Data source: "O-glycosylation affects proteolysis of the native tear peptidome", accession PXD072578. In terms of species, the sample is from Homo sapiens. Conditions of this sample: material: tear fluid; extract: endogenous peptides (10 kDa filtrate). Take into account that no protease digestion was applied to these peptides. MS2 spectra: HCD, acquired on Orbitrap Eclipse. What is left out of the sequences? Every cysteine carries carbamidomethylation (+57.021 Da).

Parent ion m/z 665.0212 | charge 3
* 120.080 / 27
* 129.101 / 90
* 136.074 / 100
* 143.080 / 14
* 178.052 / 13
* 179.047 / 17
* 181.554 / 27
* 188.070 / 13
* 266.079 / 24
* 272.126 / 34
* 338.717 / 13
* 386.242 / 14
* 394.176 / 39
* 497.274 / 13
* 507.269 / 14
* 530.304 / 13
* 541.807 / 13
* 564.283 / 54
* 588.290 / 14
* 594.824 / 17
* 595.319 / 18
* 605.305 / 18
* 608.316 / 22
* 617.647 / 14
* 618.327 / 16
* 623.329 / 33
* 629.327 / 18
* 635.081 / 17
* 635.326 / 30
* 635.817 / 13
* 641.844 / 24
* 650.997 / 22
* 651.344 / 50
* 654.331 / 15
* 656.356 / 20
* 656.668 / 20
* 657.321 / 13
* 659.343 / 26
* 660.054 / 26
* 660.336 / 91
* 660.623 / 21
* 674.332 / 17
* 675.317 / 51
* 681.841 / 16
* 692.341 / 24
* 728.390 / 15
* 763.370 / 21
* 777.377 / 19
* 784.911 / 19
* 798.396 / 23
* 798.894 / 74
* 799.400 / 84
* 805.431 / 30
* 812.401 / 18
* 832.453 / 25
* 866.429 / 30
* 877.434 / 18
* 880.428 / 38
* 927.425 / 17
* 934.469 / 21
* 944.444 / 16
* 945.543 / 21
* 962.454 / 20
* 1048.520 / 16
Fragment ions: y1 = 179.05, y2 = 266.08, y3 = 394.18, y4 = 507.27, y5 = 564.28, y6 = 692.34, y7 = 805.43, y8 = 934.47, y9 = 1048.52, b8 = 832.45, b9 = 945.54, b10^2 = 530.30, b11^2 = 594.82, y6-H2O = 674.33, y6-NH3 = 675.32, prec-NH3^3 = 659.34, internal GLKS = 386.24, F immonium = 120.08
Peptide candidates:
* VKKGGSFQLNELQGLKSC 99%
Elemental formula: C86H145N25O27S | Matched intensity: 26% | Cleavages seen: 10 of 17 | Species: Homo sapiens | Observed mass: 1992.042 Da